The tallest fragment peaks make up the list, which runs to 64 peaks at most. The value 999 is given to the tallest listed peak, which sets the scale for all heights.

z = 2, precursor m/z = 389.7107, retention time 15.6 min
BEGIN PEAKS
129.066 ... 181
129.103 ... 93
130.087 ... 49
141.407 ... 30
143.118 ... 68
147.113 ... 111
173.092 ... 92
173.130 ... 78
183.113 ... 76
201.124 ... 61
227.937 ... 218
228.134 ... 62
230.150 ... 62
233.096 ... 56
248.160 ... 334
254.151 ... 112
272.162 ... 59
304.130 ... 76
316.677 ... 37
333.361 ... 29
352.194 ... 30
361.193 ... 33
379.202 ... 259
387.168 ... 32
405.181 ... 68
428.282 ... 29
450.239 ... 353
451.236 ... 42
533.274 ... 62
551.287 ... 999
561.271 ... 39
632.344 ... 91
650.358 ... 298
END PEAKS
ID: GAVTAMTK - 99%
Precursor error: +1.8 ppm | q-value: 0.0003 | Residues the ladder does not order: G1-A2
Fragment ions:
BEGIN PEAKS
129.066 ... 181 "b2"
129.103 ... 93 "y1-H2O"
130.087 ... 49 "y1-NH3"
141.407 ... 30 "unassigned"
143.118 ... 68 "unassigned"
147.113 ... 111 "y1"
173.092 ... 92 "int. TA"
173.130 ... 78 "int. VT-CO"
183.113 ... 76 "int. VT-H2O"
201.124 ... 61 "int. VT"
227.937 ... 218 "unassigned"
228.134 ... 62 "b3"
230.150 ... 62 "y2-H2O"
233.096 ... 56 "int. MT"
248.160 ... 334 "y2"
254.151 ... 112 "int. AVT-H2O"
272.162 ... 59 "int. AVT"
304.130 ... 76 "int. TAM"
316.677 ... 37 "y6-H2O++"
333.361 ... 29 "unassigned"
352.194 ... 30 "y7-H2O++"
361.193 ... 33 "y3-H2O"
379.202 ... 259 "y3"
387.168 ... 32 "unassigned"
405.181 ... 68 "int. TAMT"
428.282 ... 29 "unassigned"
450.239 ... 353 "y4"
451.236 ... 42 "unassigned"
533.274 ... 62 "y5-H2O"
551.287 ... 999 "y5"
561.271 ... 39 "unassigned"
632.344 ... 91 "y6-H2O"
650.358 ... 298 "y6"
END PEAKS

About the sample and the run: Species in the dataset: Mus musculus and Heterocephalus glaber. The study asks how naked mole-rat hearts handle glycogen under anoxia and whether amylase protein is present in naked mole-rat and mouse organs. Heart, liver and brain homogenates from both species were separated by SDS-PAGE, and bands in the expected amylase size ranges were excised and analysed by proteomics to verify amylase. Proteins were proteolysed with trypsin. Spectra were acquired by HCD fragmentation; the instrument was Orbitrap Exploris 480.